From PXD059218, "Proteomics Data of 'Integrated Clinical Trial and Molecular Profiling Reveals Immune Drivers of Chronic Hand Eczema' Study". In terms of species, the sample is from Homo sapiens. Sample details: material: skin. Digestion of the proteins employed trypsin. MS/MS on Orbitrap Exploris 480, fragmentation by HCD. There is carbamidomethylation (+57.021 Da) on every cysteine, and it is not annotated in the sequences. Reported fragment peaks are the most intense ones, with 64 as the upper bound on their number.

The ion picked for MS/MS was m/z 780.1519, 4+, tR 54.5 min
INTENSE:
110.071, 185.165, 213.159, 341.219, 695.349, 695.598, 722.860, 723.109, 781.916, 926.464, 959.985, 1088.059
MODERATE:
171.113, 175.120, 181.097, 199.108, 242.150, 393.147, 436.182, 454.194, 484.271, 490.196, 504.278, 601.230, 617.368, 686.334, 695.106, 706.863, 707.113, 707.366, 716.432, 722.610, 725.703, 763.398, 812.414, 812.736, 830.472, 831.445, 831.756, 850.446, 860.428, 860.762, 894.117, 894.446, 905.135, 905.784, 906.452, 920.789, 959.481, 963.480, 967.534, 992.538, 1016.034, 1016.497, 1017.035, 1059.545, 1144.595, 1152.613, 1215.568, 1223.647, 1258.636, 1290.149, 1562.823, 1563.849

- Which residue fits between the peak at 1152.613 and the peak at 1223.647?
  A gap of 71.034 fits alanine (A), residue mass 71.037.

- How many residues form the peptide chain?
  29 residues in total.

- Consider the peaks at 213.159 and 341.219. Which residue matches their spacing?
  The residue mass of glutamine (Q) is 128.059, which matches the gap of 128.060.

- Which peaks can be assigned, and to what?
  {"175.120": "y1 +R", "504.278": "y4 +VTE", "617.368": "y5 +I", "716.432": "y6 +V", "830.472": "y7 +N", "967.534": "y8 +H", "484.271": "y8(2+)", "1152.613": "y10 +NA", "1223.647": "y11 +A", "1562.823": "y14 +PEL", "781.916": "y14(2+)", "850.446": "y15(2+) +H", "959.481": "y17(2+) +SM", "1016.034": "y18(2+) +L", "1059.545": "y19(2+) +S", "1088.059": "y20(2+) +G", "725.703": "y20(3+)", "1144.595": "y21(2+) +I", "763.398": "y21(3+)", "812.414": "y22(3+) +M(+15.99)", "1290.149": "y24(2+) +SG", "860.428": "y24(3+)", "894.117": "y25(3+) +T", "926.464": "y26(3+) +P", "213.159": "b2 +VI", "341.219": "b3 +Q", "905.135": "b26(3+)", "185.165": "a2", "171.113": "int. IG", "181.097": "int. PT-H2O", "199.108": "int. PT", "242.150": "int. IQ", "393.147": "int. TSGM(+15.99)", "490.196": "int. PTSGM(+15.99)", "110.071": "imm H", "860.762": "y24(3+) M+1", "894.446": "y25(3+) M+1", "959.985": "y17(2+) M+1"}

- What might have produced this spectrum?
  - VIQPTSGM(+15.99)IGSLSMHPELANAHNVIVTER (99%)